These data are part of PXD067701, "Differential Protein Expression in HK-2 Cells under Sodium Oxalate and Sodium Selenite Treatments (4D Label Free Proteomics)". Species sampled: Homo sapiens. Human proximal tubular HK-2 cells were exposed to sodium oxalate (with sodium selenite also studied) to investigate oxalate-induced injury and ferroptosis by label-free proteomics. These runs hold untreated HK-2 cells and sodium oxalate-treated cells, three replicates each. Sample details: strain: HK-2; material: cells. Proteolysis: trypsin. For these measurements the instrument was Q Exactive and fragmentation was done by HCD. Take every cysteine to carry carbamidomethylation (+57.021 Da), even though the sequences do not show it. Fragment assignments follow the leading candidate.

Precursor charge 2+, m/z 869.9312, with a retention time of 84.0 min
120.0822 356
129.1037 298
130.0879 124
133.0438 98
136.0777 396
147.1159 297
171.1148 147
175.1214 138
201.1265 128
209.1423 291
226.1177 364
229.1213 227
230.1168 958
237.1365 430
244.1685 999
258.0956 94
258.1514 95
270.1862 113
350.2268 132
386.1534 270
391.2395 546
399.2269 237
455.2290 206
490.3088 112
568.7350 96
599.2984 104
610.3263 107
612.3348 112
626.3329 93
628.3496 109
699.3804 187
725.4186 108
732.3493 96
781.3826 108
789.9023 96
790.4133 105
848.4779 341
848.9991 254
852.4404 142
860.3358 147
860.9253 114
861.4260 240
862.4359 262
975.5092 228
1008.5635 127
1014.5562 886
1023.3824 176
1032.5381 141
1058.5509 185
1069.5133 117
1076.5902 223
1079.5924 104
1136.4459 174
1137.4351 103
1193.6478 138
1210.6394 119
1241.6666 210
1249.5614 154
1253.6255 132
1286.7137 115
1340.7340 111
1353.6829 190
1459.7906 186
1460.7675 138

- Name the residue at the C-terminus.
  Lysine, symbol K.

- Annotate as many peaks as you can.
  244.1685 [y2], 391.2395 [y3], 490.3088 [y4], 1008.5635 [y8], 1079.5924 [y9], 1193.6478 [y10], 1353.6829 [y11], 789.9023 [y13++], 258.0956 [b2], 386.1534 [b3], 1023.3824 [b8], 1136.4459 [b9], 129.1037 [y1-H2O], 130.0879 [y1-NH3], 781.3826 [y13-NH3++], 133.0438 [a1], 860.9253 [parent-H2O++], 120.0822 [F immonium], 136.0777 [Y immonium]

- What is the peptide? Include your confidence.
  1. CPQCNAEYLIVFPK, almost certain